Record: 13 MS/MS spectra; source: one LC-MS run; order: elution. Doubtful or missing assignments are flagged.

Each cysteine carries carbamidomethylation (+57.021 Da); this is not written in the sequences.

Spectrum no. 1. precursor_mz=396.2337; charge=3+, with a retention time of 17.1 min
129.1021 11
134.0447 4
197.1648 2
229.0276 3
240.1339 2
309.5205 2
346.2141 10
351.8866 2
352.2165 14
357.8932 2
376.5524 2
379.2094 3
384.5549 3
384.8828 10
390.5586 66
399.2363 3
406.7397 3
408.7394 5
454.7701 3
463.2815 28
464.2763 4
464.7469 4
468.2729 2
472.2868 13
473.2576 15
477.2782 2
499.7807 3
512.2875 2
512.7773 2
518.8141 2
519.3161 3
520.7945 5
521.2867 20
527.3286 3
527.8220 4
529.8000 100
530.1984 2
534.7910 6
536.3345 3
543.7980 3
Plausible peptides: {"KLERLREKD": "98%"}
Backbone bonds with an ion: 6 of 8
Annotation: 134.0447 y1 | 408.7394 y6++ | 473.2576 y7++ | 529.8000 y8++ | 527.3286 b4 | 463.2815 b7++ | 464.7469 y7-NH3++ | 520.7945 y8-H2O++ | 521.2867 y8-NH3++ | 454.7701 b7-NH3++ | 518.8141 b8-NH3++ | 390.5586 prec-NH3+++ | 399.2363 int(LER)

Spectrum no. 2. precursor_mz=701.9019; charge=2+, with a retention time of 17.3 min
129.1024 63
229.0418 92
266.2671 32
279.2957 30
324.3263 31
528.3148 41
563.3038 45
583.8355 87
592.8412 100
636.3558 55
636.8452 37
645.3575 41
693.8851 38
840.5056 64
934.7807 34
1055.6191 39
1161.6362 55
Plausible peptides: {"KIKQRADSKESL": "90%"}
Backbone bonds with an ion: 5 of 11
Annotation: 563.3038 y5 | 1161.6362 y10 | 840.5056 b7 | 1055.6191 b9 | 528.3148 b9++ | 592.8412 b10++ | 636.3558 b11++ | 583.8355 b10-H2O++

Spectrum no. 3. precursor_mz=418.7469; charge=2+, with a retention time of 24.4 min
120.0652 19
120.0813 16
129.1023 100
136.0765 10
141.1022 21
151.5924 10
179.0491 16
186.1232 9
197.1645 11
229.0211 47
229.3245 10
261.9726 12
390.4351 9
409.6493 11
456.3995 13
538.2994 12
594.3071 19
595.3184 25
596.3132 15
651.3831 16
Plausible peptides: no reliable match

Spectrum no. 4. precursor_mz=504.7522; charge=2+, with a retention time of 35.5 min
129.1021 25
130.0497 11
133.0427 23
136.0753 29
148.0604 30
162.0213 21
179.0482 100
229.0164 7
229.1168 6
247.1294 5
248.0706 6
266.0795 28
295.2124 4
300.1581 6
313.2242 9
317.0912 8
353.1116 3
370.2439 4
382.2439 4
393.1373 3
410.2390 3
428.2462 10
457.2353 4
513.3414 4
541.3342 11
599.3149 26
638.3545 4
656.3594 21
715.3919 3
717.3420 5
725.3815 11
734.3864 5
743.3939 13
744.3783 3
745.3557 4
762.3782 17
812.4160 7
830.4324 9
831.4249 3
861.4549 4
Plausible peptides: {"KQINDYVE": "80%"}
Annotation: 148.0604 y1 | 247.1294 y2 | 370.2439 b3 | 599.3149 b5 | 300.1581 b5++ | 762.3782 b6 | 861.4549 b7 | 130.0497 y1-H2O | 229.1168 y2-H2O | 744.3783 b6-H2O | 745.3557 b6-NH3 | 734.3864 a6 | 393.1373 int(NDY) | 136.0753 imm Y
Likely co-fragmented peptide: KALDLDSSC, 2+, precursor 504.74. Ions: 179.0482 y1 | 266.0795 y2 | 313.2242 b3 | 353.1116 y3 | 541.3342 b5 | 656.3594 b6 | 743.3939 b7

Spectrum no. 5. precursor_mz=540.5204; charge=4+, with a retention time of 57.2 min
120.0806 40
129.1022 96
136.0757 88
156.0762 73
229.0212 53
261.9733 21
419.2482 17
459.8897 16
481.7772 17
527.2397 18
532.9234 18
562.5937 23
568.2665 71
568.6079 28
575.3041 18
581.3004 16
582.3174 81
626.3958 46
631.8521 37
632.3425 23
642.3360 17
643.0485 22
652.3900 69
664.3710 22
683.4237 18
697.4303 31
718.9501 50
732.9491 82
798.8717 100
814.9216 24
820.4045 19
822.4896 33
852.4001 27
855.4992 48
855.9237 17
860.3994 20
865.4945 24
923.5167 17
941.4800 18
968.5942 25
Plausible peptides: unidentified

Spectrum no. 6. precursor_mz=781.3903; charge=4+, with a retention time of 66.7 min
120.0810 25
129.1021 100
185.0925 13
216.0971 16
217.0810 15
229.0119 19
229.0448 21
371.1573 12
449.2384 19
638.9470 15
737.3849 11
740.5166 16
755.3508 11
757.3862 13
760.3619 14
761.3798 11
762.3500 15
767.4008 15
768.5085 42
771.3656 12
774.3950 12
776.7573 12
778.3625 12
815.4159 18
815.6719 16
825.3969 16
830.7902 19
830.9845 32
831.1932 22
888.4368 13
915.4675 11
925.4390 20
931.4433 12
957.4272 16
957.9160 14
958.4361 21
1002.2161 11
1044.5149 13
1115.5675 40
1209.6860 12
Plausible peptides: no reliable match

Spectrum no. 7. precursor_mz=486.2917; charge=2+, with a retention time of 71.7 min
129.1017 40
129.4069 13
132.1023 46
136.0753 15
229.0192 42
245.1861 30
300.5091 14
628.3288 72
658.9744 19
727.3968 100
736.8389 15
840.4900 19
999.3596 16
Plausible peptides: {"KIDVGDVIL": "90%"}
Backbone bonds with an ion: 3 of 8
Annotation: 132.1023 y1 | 245.1861 y2 | 628.3288 b6 | 727.3968 b7 | 840.4900 b8

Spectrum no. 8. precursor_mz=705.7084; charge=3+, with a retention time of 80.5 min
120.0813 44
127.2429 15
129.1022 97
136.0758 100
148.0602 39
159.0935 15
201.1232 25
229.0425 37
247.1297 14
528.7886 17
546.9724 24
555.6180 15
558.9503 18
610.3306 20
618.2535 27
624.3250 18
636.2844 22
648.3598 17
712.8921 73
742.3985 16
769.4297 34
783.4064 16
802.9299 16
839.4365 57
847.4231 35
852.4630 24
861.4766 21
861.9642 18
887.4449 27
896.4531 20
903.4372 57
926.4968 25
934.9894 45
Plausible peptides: {"KYQRLLHEVQELTTEVE": "90%"}
Backbone bonds with an ion: 5 of 16
Annotation: 148.0602 y1 | 247.1297 y2 | 648.3598 b10++ | 712.8921 b11++ | 769.4297 b12++ | 934.9894 b15++ | 839.4365 y14-H2O++ | 861.4766 b14-H2O++ | 861.9642 b14-NH3++ | 926.4968 b15-NH3++ | 136.0758 imm Y

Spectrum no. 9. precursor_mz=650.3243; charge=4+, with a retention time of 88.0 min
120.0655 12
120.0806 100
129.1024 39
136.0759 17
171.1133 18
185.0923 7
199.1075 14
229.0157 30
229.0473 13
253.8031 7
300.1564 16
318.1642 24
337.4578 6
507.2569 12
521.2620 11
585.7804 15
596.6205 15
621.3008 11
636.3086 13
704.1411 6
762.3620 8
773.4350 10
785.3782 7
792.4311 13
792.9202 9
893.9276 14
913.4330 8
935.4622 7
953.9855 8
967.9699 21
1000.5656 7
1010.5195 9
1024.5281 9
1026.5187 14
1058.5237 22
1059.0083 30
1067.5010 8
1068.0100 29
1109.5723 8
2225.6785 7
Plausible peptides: none found

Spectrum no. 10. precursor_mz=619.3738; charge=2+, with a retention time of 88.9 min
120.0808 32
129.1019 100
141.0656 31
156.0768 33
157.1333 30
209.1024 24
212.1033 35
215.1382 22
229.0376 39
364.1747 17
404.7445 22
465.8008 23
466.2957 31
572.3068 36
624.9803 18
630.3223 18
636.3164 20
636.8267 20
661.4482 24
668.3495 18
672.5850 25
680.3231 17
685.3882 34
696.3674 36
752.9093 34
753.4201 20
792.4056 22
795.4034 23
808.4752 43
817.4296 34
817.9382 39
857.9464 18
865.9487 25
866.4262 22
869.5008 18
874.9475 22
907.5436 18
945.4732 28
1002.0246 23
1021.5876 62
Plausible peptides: unassigned

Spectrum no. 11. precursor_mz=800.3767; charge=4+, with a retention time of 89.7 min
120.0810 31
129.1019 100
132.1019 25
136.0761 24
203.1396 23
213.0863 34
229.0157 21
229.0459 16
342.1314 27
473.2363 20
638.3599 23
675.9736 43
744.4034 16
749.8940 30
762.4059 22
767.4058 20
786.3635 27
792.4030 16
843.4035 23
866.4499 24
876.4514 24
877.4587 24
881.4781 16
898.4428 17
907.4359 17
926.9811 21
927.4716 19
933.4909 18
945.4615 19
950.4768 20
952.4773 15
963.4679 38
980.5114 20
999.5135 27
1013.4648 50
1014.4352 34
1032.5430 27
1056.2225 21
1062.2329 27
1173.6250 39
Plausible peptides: {"KLDEYLNSPLPDEIDENSMEDIKFSTR": "60%"}
Annotation: 638.3599 y5 | 786.3635 y13++ | 1013.4648 y17++ | 675.9736 y17+++ | 762.4059 b6 | 876.4514 b7 | 963.4679 b8 | 1173.6250 b10 | 744.4034 b6-H2O | 945.4615 b8-H2O | 473.2363 b8-H2O++ | 342.1314 int(PDE) | 120.0810 imm F | 136.0761 imm Y | 877.4587 b7 iso1

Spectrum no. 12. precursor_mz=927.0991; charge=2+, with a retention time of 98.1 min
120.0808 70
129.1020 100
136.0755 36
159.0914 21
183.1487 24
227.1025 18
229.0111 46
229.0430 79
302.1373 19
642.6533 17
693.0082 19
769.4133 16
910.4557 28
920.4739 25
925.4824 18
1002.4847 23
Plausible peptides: no peptide assigned

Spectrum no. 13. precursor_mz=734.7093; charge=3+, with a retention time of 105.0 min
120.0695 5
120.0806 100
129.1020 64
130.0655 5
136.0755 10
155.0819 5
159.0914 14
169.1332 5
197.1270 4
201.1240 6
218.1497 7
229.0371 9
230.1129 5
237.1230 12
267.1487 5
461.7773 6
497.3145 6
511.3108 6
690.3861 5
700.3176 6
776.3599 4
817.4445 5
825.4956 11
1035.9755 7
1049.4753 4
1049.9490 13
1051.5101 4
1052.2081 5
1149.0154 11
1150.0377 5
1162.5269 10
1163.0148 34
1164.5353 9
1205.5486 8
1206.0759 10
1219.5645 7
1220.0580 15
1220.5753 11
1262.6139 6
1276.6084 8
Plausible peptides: {"KLREQLGPVTQEFWDNLE": "60%"}
Annotation: 825.4956 b7 | 461.7773 b8++ | 511.3108 b9++ | 690.3861 b12++ | 120.0806 imm F | 159.0914 imm W

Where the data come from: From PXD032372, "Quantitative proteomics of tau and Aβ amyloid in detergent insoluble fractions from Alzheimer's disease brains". The sample under study is from Homo sapiens. Recorded for this sample: material: frontal cortex; clinical group: Alzheimer's disease. The peptides come from proteins digested with Lys-N. Mass spectrometer: Orbitrap Eclipse. Fragmentation method: HCD.